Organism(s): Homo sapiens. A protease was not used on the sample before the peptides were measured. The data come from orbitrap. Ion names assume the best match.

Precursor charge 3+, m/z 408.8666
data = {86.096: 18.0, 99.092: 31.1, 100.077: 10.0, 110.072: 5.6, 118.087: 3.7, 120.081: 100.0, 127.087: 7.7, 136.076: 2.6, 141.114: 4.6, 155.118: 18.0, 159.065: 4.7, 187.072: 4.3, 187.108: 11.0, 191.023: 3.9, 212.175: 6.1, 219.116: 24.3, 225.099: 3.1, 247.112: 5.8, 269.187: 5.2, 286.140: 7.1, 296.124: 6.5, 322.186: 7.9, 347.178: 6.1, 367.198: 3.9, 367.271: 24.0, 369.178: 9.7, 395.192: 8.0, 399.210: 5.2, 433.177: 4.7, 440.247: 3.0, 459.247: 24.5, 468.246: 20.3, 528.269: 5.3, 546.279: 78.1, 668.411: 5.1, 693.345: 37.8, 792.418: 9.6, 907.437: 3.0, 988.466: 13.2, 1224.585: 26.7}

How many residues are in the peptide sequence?
10 amino acid residues.

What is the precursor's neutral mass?
1223.578 Da, from (m/z − 1.00728) × 3.

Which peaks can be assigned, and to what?
110.072 (immonium H), 120.081 (immonium F), 187.072 (int. AD), 219.116 (a2), 225.099 (int. SH), 247.112 (b2), 286.140 (int. VAD), 322.186 (y2), 347.178 (y5²⁺), 369.178 (b4-CH4SO), 433.177 (b4), 459.247 (y3), 468.246 (b5-CH4SO), 528.269 (y4-H2O), 546.279 (y4), 693.345 (y5), 792.418 (y6), 907.437 (y7), 1224.585 (p)

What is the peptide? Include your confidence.
* M[Oxidation]VADVFSHRF (0.99)

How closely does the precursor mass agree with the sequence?
Compared with the calculated m/z (408.8659), the error amounts to +1.8 ppm.

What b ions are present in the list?
b2 and b4.